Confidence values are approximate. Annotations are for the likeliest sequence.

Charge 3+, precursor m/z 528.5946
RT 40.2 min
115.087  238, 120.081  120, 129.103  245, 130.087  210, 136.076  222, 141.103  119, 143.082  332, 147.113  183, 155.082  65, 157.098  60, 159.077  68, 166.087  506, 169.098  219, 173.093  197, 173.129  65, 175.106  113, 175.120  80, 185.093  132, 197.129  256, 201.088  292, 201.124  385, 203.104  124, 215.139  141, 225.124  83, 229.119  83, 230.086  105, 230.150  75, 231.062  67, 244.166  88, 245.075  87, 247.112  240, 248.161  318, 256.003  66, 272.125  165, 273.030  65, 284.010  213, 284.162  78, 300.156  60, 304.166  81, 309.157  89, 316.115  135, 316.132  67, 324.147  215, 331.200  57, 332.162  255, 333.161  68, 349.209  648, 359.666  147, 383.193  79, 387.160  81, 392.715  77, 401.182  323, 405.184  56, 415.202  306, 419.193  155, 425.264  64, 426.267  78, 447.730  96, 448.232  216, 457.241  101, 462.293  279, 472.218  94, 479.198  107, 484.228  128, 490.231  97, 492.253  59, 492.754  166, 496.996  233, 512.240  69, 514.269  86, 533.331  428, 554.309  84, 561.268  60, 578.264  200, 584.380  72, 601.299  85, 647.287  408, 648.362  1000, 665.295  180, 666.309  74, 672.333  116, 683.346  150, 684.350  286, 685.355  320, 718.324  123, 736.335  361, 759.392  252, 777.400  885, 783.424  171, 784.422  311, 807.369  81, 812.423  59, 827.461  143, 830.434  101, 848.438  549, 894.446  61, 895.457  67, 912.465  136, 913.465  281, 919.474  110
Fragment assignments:
- 147.113: y1
- 248.161: y2
- 349.209: y3
- 175.106: y3++
- 462.293: y4
- 533.331: y5
- 648.362: y6
- 777.400: y7
- 848.438: y8
- 919.474: y9
- 247.112: b2
- 415.202: b4
- 578.264: b5
- 665.295: b6
- 736.335: b7
- 807.369: b8
- 129.103: y1-H2O
- 130.087: y1-NH3
- 230.150: y2-H2O
- 331.200: y3-H2O
- 759.392: y7-H2O
- 830.434: y8-H2O
- 514.269: b5-CH4SO
- 601.299: b6-CH4SO
- 647.287: b6-H2O
- 672.333: b7-CH4SO
- 718.324: b7-H2O
- 141.103: internal PA-CO
- 159.077: internal SA
- 169.098: internal PA
- 173.093: internal AE-CO
- 185.093: internal TT-H2O
- 197.129: internal LT-H2O
- 201.088: internal AE
- 203.104: internal TT
- 215.139: internal LT
- 245.075: internal ED
- 300.156: internal DAL
- 316.115: internal AED
- 316.132: internal M[Oxidation]PA
- 332.162: internal PAY
- 419.193: internal PAYS
- 479.198: internal M[Oxidation]PAY
- 490.231: internal PAYSA
- 561.268: internal PAYSAA
- 136.076: imm. Y
Putative peptide: VM[Oxidation]PAYSAAEDALTTK
ID confidence: 0.99
Alternatives: none in contention
Modified residues: oxidation on M2
Formula: C68H110N16O25S
Calculated monoisotopic mass: 1582.7549 Da
Intensity explained: 58%
Cleavages seen: 12 of 14
From protein: Ketimine reductase mu-crystallin (CRYM, Q14894)
Residues: 61-75
Apparently also in the isolation window: AAEVEEHLR, charge 2, m/z 527.27; its peaks: b2 143.082, y1 175.120, b3 272.125, y3 425.264, y4 554.309, y5 683.346

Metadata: Organism of origin: Homo sapiens. For these spectra the fragmentation method was HCD.